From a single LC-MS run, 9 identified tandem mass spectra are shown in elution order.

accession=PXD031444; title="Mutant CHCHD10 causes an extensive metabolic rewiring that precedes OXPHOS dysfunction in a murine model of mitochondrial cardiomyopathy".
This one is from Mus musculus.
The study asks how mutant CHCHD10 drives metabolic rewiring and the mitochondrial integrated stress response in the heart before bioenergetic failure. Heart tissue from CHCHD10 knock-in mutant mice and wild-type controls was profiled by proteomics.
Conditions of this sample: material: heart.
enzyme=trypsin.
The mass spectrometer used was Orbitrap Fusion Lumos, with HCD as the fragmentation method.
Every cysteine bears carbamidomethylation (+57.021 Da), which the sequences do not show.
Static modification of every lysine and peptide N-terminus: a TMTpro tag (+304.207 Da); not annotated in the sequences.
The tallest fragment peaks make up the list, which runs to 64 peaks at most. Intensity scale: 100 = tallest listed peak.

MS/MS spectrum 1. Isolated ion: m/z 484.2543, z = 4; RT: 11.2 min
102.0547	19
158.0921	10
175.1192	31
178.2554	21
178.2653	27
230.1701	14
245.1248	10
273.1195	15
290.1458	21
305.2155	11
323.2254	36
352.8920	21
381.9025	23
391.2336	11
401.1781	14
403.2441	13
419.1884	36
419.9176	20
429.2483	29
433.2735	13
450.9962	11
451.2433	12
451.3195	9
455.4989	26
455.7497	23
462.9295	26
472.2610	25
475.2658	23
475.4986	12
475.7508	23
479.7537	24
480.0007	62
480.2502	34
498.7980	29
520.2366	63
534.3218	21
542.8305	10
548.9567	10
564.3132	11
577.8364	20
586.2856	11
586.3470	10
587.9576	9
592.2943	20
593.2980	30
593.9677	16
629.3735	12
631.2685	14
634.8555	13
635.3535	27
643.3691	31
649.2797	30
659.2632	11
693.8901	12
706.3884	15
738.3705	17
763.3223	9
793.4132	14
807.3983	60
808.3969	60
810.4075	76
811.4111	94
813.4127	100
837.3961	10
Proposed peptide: LRRPEGASNETERD (probable, 90%)
PTMs: only the fixed ones | Molecular formula: C72[13C]7H133N25[15N]2O29 | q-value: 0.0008
Assignments:
| m/z | ion |
|---|---|
| 102.0547 | immonium E |
| 273.1195 | y2-NH3 |
| 290.1458 | y2 |
| 305.2155 | intact tag |
| 391.2336 | b8^3 |
| 401.1781 | y3-H2O |
| 419.1884 | y3 |
| 429.2483 | b9^3 |
| 472.2610 | b10^3 |
| 479.7537 | prec-H2O^4 |
| 480.0007 | prec-NH3^4 |
| 480.2502 | prec-NH3^4 isotope |
| 498.7980 | b6-NH3^2 |
| 520.2366 | y4 |
| 534.3218 | b7-NH3^2 |
| 542.8305 | b7^2 |
| 548.9567 | b12^3 |
| 577.8364 | b8-NH3^2 |
| 586.3470 | b8^2 |
| 631.2685 | y5-H2O |
| 634.8555 | b9-NH3^2 |
| 643.3691 | b9^2 |
| 649.2797 | y5 |
| 763.3223 | y6 |

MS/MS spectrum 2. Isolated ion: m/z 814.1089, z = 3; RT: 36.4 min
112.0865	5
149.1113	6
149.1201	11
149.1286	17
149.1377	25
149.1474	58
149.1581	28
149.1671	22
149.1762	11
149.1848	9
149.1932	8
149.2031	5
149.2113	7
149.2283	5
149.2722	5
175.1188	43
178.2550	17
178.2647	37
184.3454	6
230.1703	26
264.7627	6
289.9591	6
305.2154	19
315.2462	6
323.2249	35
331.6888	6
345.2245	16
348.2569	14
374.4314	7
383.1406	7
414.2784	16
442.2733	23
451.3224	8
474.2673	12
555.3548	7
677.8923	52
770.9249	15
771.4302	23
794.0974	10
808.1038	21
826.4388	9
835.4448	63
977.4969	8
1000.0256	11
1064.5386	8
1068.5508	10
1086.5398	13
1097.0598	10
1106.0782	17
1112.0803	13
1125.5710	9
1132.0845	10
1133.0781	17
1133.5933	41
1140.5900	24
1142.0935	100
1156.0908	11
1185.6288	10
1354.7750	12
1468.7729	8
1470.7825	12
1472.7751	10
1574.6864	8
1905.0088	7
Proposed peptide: HITDEADRKYEEVAR (secure, 99%)
PTMs: only the fixed ones | Molecular formula: C93[13C]14H172N26[15N]4O34 | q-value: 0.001
Assignments:
| m/z | ion |
|---|---|
| 112.0865 | immonium R-NH3 |
| 175.1188 | y1 |
| 305.2154 | intact tag |
| 345.2245 | y3 |
| 414.2784 | a1 |
| 442.2733 | b1 |
| 474.2673 | y4 |
| 555.3548 | b2 |
| 677.8923 | y8^2 |
| 770.9249 | y10^2 |
| 771.4302 | b4 |
| 808.1038 | prec-H2O^3 |
| 826.4388 | y11-H2O^2 |
| 835.4448 | y11^2 |
| 1000.0256 | y14^2 |
| 1086.5398 | b7 |
| 1133.5933 | b14^2 |
| 1354.7750 | y8 |

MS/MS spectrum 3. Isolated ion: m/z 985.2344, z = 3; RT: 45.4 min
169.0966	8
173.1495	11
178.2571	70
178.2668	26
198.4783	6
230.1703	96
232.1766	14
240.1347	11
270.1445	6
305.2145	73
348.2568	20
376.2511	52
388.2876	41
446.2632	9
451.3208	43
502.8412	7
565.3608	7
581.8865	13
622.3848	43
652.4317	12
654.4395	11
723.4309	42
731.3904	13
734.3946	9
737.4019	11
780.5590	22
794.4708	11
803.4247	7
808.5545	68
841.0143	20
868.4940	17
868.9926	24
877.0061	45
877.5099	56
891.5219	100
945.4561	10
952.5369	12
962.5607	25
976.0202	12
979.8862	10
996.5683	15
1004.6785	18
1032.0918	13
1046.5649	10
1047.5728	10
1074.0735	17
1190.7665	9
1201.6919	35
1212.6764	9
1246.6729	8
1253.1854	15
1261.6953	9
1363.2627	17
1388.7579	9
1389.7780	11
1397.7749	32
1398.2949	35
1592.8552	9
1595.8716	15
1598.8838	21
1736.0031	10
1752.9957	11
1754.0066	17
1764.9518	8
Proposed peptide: AKPVWYAGRDPAAAPATGNK (secure, 99%)
PTMs: only the fixed ones | Molecular formula: C116[13C]21H216N30[15N]6O35 | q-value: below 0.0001
Assignments:
| m/z | ion |
|---|---|
| 169.0966 | internal PA |
| 240.1347 | internal PAA |
| 270.1445 | internal PAT |
| 305.2145 | intact tag |
| 348.2568 | a1 |
| 376.2511 | b1 |
| 446.2632 | y6^2 |
| 451.3208 | y1 |
| 502.8412 | b4^2 |
| 565.3608 | y2 |
| 622.3848 | y3 |
| 723.4309 | y4 |
| 780.5590 | a2 |
| 794.4708 | y5 |
| 808.5545 | b2 |
| 868.4940 | b10-NH3^2 |
| 868.9926 | b10-NH3^2 isotope |
| 877.0061 | b10^2 |
| 877.5099 | b10^2 isotope |
| 891.5219 | y6 |
| 952.5369 | b12-NH3^2 |
| 962.5607 | y7 |
| 996.5683 | b13^2 |
| 1004.6785 | b4 |
| 1032.0918 | b14^2 |
| 1190.7665 | b5 |
| 1201.6919 | y10 |
| 1752.9957 | b10 |
| 1754.0066 | b10 isotope |

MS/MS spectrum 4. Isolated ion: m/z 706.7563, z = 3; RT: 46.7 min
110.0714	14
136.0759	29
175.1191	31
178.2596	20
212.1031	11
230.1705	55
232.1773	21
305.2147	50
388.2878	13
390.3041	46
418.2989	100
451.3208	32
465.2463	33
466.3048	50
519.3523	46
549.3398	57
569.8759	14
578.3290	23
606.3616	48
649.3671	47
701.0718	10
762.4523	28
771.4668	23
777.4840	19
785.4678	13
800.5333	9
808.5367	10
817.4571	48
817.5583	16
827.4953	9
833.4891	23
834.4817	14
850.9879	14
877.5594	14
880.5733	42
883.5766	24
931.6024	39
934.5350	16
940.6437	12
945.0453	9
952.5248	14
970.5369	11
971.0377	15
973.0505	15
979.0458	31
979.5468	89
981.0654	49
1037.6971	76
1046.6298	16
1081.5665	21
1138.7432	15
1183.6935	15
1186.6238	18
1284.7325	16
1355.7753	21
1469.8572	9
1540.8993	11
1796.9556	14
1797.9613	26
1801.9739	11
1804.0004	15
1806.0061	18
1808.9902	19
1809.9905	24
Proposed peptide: IMGPNYTPGKK (secure, 99%)
PTMs: only the fixed ones | Molecular formula: C78[13C]21H163N17[15N]6O24S | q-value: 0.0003
Assignments:
| m/z | ion |
|---|---|
| 136.0759 | immonium Y |
| 305.2147 | intact tag |
| 390.3041 | a1 |
| 418.2989 | b1 |
| 451.3208 | y1 |
| 519.3523 | y4^2 |
| 549.3398 | b2 |
| 569.8759 | y5^2 |
| 606.3616 | b3 |
| 785.4678 | y9^2 |
| 817.4571 | b5 |
| 834.4817 | b10^2 |
| 850.9879 | y10^2 |
| 940.6437 | y3 |
| 1037.6971 | y4 |
| 1081.5665 | b7 |
| 1138.7432 | y5 |
Probably co-isolated: CLALATHDNPLKR (3+), giving y1 175.1191, b2 578.3290, b3 649.3671, b4 762.4523, y4 817.5583, b5 833.4891, y5 931.6024, b6 934.5350, y6 1046.6298, y7 1183.6935, b8 1186.6238, y8 1284.7325, y9 1355.7753

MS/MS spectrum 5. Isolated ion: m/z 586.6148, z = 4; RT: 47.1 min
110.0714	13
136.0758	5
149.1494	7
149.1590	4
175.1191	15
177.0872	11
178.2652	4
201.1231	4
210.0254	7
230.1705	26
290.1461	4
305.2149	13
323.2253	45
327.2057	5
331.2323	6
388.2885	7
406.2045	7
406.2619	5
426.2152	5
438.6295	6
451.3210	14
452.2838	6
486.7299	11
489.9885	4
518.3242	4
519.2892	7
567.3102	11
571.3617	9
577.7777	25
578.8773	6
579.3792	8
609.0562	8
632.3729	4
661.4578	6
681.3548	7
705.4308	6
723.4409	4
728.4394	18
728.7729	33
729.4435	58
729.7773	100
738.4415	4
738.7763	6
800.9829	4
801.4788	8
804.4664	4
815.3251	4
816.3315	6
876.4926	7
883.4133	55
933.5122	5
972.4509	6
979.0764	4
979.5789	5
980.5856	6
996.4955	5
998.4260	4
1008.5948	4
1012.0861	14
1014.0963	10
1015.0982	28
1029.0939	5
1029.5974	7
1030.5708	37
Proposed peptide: KSGKPGPFLLSGSR (probable, 90%)
PTMs: only the fixed ones | Molecular formula: C88[13C]21H182N22[15N]6O27 | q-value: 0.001
Assignments:
| m/z | ion |
|---|---|
| 175.1191 | y1 |
| 305.2149 | intact tag |
| 406.2045 | y4 |
| 438.6295 | b4^3 |
| 489.9885 | b6^3 |
| 519.2892 | y5 |
| 571.3617 | b8^3 |
| 609.0562 | b9^3 |
| 632.3729 | y6 |
| 876.4926 | y8 |
| 933.5122 | y9 |
| 1030.5708 | y10 |

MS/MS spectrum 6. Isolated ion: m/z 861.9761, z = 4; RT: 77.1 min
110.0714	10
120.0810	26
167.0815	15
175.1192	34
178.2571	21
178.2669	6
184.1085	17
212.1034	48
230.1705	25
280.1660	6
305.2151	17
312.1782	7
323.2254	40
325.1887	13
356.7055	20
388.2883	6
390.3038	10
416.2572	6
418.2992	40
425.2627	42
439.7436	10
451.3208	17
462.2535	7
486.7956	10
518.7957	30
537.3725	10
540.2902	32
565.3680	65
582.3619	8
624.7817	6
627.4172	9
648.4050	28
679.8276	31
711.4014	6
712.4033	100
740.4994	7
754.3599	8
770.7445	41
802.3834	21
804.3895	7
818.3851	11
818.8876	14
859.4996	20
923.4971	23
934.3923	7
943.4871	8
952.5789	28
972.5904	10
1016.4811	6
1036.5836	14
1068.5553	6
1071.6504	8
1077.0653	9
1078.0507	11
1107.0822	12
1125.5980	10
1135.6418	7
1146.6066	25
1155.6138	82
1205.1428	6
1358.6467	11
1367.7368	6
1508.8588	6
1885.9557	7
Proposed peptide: LFM(ox)PNLVPPKIPDGERVDFDDIHR (probable, 90%)
PTMs: oxidation on M3 | Molecular formula: C144[13C]14H248N36[15N]4O43S | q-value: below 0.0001
Assignments:
| m/z | ion |
|---|---|
| 110.0714 | immonium H |
| 120.0810 | immonium F |
| 175.1192 | y1 |
| 184.1085 | internal PN-CO |
| 212.1034 | internal PN |
| 305.2151 | intact tag |
| 312.1782 | y2 |
| 325.1887 | internal PNL |
| 390.3038 | a1 |
| 418.2992 | b1 |
| 425.2627 | y3 |
| 537.3725 | a2 |
| 540.2902 | y4 |
| 565.3680 | b2 |
| 627.4172 | internal PPK |
| 648.4050 | b3-CH4SO |
| 679.8276 | y11^2 |
| 712.4033 | b3 |
| 740.4994 | internal PPKI |
| 770.7445 | y17^3 |
| 802.3834 | y6 |
| 859.4996 | b5-CH4SO |
| 923.4971 | b5 |
| 952.5789 | internal PPKIPD |
| 972.5904 | b6-CH4SO |
| 1016.4811 | y8 |
| 1036.5836 | b6 |
| 1071.6504 | b7-CH4SO |
| 1107.0822 | y16^2 |
| 1135.6418 | b7 |
| 1146.6066 | y17-H2O^2 |
| 1155.6138 | y17^2 |
| 1205.1428 | y18^2 |
| 1358.6467 | y11 |

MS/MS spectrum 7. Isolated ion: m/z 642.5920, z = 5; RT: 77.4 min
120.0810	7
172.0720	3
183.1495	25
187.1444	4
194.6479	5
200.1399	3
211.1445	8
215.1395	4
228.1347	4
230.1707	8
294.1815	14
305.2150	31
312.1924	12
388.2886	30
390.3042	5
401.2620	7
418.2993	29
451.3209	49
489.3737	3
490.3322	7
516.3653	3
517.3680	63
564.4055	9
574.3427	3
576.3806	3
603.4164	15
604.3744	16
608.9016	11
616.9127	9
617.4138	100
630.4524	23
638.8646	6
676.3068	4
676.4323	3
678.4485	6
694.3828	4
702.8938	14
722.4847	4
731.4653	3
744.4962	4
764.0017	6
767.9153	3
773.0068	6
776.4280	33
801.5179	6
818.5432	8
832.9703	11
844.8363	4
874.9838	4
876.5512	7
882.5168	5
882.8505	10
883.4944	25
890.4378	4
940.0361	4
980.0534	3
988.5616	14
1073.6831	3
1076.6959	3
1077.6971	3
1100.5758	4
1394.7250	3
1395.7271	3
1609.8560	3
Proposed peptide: LVINGKPITIFQERDPTNIK (secure, 99%)
PTMs: only the fixed ones | Molecular formula: C128[13C]21H249N31[15N]6O39 | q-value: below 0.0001
Assignments:
| m/z | ion |
|---|---|
| 120.0810 | immonium F |
| 172.0720 | internal NG |
| 183.1495 | internal PI-CO |
| 187.1444 | internal IT-CO |
| 200.1399 | internal IN-CO |
| 211.1445 | internal PI |
| 215.1395 | internal IT |
| 228.1347 | internal IN |
| 294.1815 | internal PIT-H2O |
| 305.2150 | intact tag |
| 312.1924 | internal PIT |
| 390.3042 | a1 |
| 418.2993 | b1 |
| 451.3209 | y1 |
| 489.3737 | a2 |
| 490.3322 | internal GK |
| 517.3680 | b2 |
| 564.4055 | y2 |
| 574.3427 | y7^2 |
| 604.3744 | internal NGK |
| 608.9016 | b6-NH3^2 |
| 617.4138 | b6^2 |
| 630.4524 | b3 |
| 638.8646 | y8^2 |
| 678.4485 | y3 |
| 694.3828 | y9-NH3^2 |
| 702.8938 | y9^2 |
| 722.4847 | b8^2 |
| 744.4962 | b4 |
| 764.0017 | b9-H2O^2 |
| 767.9153 | y10-NH3^2 |
| 773.0068 | b9^2 |
| 776.4280 | y10^2 |
| 801.5179 | b5 |
| 832.9703 | y11^2 |
| 874.9838 | y12-NH3^2 |
| 876.5512 | y5 |
| 882.5168 | b18^3 |
| 882.8505 | b18^3 isotope |
| 883.4944 | y12^2 |
| 940.0361 | y13^2 |
| 980.0534 | y14-NH3^2 |
| 988.5616 | y14^2 |

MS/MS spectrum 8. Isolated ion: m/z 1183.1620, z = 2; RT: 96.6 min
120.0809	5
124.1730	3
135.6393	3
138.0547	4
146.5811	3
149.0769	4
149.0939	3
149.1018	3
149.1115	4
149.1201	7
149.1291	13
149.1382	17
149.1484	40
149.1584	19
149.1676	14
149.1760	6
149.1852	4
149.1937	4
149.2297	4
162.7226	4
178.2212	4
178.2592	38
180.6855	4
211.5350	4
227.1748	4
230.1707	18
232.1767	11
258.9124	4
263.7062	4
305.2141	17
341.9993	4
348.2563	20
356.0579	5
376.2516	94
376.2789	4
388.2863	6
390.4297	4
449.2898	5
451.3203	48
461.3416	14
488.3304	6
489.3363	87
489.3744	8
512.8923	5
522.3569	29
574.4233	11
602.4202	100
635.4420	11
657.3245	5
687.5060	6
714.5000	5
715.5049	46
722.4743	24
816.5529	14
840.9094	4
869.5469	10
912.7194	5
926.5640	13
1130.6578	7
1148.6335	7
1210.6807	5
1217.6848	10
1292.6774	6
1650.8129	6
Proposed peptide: AILITGCDSGFGFSLAK (secure, 99%)
PTMs: only the fixed ones | Molecular formula: C95[13C]14H175N21[15N]4O30S | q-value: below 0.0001
Assignments:
| m/z | ion |
|---|---|
| 120.0809 | immonium F |
| 227.1748 | internal IL |
| 305.2141 | intact tag |
| 348.2563 | a1 |
| 376.2516 | b1 |
| 451.3203 | y1 |
| 461.3416 | a2 |
| 489.3363 | b2 |
| 522.3569 | y2 |
| 574.4233 | a3 |
| 602.4202 | b3 |
| 635.4420 | y3 |
| 687.5060 | a4 |
| 715.5049 | b4 |
| 722.4743 | y4 |
| 816.5529 | b5 |
| 869.5469 | y5 |
| 926.5640 | y6 |
| 1130.6578 | y8 |
| 1148.6335 | b8 |
| 1217.6848 | y9 |
| 1292.6774 | b10 |
| 1650.8129 | y13 |

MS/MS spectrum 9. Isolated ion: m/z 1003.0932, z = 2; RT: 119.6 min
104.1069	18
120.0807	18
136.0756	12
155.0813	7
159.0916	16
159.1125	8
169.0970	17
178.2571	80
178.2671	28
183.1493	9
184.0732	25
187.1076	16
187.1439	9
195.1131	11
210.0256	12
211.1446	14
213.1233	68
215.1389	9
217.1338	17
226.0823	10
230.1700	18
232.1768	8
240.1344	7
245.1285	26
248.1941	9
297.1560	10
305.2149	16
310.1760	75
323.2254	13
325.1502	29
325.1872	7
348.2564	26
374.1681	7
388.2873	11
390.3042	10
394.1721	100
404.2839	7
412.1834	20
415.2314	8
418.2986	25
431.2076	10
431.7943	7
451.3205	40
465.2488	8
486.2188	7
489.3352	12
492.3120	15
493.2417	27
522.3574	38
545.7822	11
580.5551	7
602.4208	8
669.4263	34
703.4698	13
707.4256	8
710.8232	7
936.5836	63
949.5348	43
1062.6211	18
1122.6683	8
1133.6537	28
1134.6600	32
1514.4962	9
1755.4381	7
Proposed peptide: IALTMDLAPLLPAAPPP (secure, 99%)
PTMs: only the fixed ones | Molecular formula: C88[13C]7H158N18[15N]2O24S | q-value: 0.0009
Assignments:
| m/z | ion |
|---|---|
| 195.1131 | y2-H2O |
| 213.1233 | y2 |
| 240.1344 | internal PAA |
| 305.2149 | intact tag |
| 310.1760 | y3 |
| 390.3042 | a1 |
| 418.2986 | b1 |
| 489.3352 | b2 |
| 602.4208 | b3 |
| 703.4698 | b4 |
| 949.5348 | b6 |
| 1062.6211 | b7 |
| 1133.6537 | b8 |
| 1134.6600 | b8 isotope |